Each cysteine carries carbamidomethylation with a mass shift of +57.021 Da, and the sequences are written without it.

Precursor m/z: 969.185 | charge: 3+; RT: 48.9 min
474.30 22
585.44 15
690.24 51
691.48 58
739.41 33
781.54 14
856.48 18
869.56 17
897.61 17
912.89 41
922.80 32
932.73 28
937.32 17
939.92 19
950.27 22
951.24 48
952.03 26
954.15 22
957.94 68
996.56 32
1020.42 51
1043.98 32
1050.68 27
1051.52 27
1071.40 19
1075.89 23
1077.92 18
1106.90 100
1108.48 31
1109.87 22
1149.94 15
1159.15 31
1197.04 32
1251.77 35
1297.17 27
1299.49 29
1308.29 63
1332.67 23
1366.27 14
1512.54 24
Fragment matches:
  474.30 y4
  690.24 y6
  1020.42 y18++
  1297.17 y23++
  1332.67 y24++
  856.48 b16++
  912.89 b17++
  1051.52 b19++
  1159.15 b21++
  1251.77 b23++
  1366.27 b25++
  950.27 y8-H2O
  1149.94 b21-H2O++
  1299.49 b24-H2O++
  1108.48 b10 or b20++
  1308.29 y11 or b24++
Possible peptides:
  LQAINVEVIKETSTALNLYDTDAIDR (99%)
PTMs: none
Monoisotopic mass: 2904.5080 Da
Matched intensity: 40%
Protein match: Oligopeptide transport system substrate-binding protein (C8U37_10833, A0A2T5IKW5)
Protein positions: 251-276
Organism: Trichococcus patagoniensis
Precursor neutral mass: 2904.533 Da
Order not shown by the fragments: L1-Q2, I4-V8, I9-L16, L18-Y19, I24-D25

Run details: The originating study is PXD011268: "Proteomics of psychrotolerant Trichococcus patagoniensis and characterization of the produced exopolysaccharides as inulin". Biological source: Trichococcus patagoniensis. The study examines cold adaptation in the psychrotolerant bacterium Trichococcus patagoniensis, which grows best at 30 °C but can grow below 0 °C and produces exopolysaccharide in the cold. Proteomes of cells grown at 0 °C and 30 °C were compared in quadruplicate cultures. Each sample was split into 4 gel slices, and the exopolysaccharide was characterised. Experimental condition: strain: DSM 18806T; material: cells; treatment: growth at 30 °C; extract: French press lysate, in-gel tryptic digest; fraction: gel slice a. Proteins were subjected to digestion with trypsin. Which instrument and fragmentation? LTQ Orbitrap and CID. Low-resolution MS/MS; allow 0.5 m/z on fragment masses.